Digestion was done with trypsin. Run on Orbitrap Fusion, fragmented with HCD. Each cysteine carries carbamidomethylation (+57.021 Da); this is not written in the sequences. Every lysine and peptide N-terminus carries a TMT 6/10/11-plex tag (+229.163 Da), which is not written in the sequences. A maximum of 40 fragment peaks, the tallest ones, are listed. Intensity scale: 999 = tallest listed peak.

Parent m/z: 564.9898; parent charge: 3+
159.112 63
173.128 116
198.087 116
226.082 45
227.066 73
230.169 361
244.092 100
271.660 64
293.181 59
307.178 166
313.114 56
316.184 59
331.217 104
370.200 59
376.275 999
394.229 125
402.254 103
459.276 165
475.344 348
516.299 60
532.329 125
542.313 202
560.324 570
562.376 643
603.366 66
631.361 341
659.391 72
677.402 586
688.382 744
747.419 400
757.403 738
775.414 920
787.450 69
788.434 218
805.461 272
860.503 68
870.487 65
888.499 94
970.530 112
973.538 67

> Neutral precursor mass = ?
1691.948 Da = 3 × (m/z − 1.00728).

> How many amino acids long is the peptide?
It contains 13 residues.

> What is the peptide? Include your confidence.
TAGTAGSIQDSVK
Conf.: 99%

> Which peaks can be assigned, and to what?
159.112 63 unassigned
173.128 116 unassigned
198.087 116 unassigned
226.082 45 unassigned
227.066 73 unassigned
230.169 361 intact tag
244.092 100 int QD
271.660 64 unassigned
293.181 59 unassigned
307.178 166 unassigned
313.114 56 unassigned
316.184 59 unassigned
331.217 104 b1
370.200 59 unassigned
376.275 999 y1
394.229 125 y5-H2O++
402.254 103 b2
459.276 165 b3
475.344 348 y2
516.299 60 unassigned
532.329 125 a4
542.313 202 b4-H2O
560.324 570 b4
562.376 643 y3
603.366 66 a5
631.361 341 b5
659.391 72 y4-H2O
677.402 586 y4
688.382 744 b6
747.419 400 a7
757.403 738 b7-H2O
775.414 920 b7
787.450 69 y5-H2O
788.434 218 y5-NH3
805.461 272 y5
860.503 68 a8
870.487 65 b8-H2O
888.499 94 b8
970.530 112 unassigned
973.538 67 unassigned

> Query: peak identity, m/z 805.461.
The signal at m/z 805.461 is annotated y5: the last 5 residues (QDSVK), charge 1+.

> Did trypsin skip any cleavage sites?
None.

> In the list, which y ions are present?
y1, y2, y3, y4 and y5.